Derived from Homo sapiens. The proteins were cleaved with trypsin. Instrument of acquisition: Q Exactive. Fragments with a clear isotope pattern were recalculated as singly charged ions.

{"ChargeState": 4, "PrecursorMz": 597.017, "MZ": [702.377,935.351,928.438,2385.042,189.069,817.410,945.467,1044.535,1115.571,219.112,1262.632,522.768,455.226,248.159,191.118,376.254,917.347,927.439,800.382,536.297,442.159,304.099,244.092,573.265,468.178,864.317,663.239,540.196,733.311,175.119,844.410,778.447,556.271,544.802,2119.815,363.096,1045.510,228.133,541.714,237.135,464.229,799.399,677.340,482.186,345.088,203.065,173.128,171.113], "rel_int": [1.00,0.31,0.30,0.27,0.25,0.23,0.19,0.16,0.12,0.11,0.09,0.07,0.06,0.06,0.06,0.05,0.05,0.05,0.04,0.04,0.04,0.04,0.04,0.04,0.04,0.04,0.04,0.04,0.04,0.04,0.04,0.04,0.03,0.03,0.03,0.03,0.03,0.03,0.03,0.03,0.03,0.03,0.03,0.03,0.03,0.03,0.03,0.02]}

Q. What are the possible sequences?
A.
1) GMDSC[Carbamidomethyl]KGDSGGAFAVQDPNDKTK [99%]

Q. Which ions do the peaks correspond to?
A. 171.113 -> int. AV; 189.069 -> b2; 191.118 -> int. AF-CO; 203.065 -> int. DS; 219.112 -> int. AF; 228.133 -> int. VQ; 237.135 -> y4-H2O^2; 244.092 -> int. QD; 248.159 -> y2; 304.099 -> b3; 345.088 -> int. DSC[Carbamidomethyl]-H2O; 363.096 -> int. DSC[Carbamidomethyl]; 376.254 -> y3; 442.159 -> int. DPND; 455.226 -> int. PNDK; 464.229 -> y13^3; 522.768 -> y9^2; 556.271 -> int. PNDKT; 702.377 -> y6; 799.399 -> y7-H2O; 800.382 -> y7-NH3; 817.410 -> y7; 927.439 -> y8-H2O; 928.438 -> y8-NH3; 945.467 -> y8; 1044.535 -> y9; 1115.571 -> y10; 1262.632 -> y11; 2385.042 -> precursor

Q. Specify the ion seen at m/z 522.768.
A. The peak at m/z 522.768 is assigned to y9^2, which represents the last 9 residues (VQDPNDKTK), charge 2+.

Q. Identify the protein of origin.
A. Complement C1s subcomponent (C1S, P09871), residues 624 to 646.

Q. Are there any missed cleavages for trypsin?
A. 2 missed: after K6 and K21.

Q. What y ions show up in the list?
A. y2, y3, y6, y7, y8, y9, y10, y11 and y13.